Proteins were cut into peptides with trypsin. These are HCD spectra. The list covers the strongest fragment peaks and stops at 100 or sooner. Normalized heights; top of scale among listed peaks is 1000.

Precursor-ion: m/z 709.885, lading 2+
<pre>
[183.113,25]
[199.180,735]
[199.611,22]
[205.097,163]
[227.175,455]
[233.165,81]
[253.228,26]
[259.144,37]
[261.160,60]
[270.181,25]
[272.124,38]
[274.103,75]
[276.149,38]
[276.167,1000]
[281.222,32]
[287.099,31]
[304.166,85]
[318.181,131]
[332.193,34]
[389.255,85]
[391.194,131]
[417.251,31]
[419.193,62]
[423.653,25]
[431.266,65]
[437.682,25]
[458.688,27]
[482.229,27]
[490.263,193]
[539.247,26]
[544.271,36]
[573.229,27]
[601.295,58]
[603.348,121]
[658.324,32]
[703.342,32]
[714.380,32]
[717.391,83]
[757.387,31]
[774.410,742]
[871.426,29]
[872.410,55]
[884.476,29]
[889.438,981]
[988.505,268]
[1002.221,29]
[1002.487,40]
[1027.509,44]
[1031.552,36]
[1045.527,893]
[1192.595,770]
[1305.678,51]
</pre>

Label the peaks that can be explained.
276.17 -> y2 +TR | 391.19 -> y3 +D | 490.26 -> y4 +V | 603.35 -> y5 +I | 717.39 -> y6 +N | 774.41 -> y7 +G | 889.44 -> y8 +D | 988.51 -> y9 +V | 1045.53 -> y10 +G | 1192.60 -> y11 +F | 1305.68 -> y12 +L | 227.18 -> b2 +LL | 431.27 -> b4 +FG | 757.39 -> y7-NH3 | 871.43 -> y8-H2O | 872.41 -> y8-NH3 | 1027.51 -> y10-H2O | 199.18 -> a2 | 205.10 -> internal FG | 233.17 -> internal LF-CO | 261.16 -> internal LF | 272.12 -> internal GVD | 287.10 -> internal DGN | 304.17 -> internal FGV | 318.18 -> internal LFG | 417.25 -> internal LFGV | 419.19 -> internal FGVD

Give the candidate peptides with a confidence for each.
* LLFGVDGNIVDTR (prob. 99%)

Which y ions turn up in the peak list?
y2, y3, y4, y5, y6, y7, y8, y9, y10, y11 and y12.

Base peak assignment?
m/z 276.167 corresponds to y2, i.e. the last 2 residues (TR), charge 1+.

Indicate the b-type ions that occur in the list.
b2 and b4.

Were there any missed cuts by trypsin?
None present.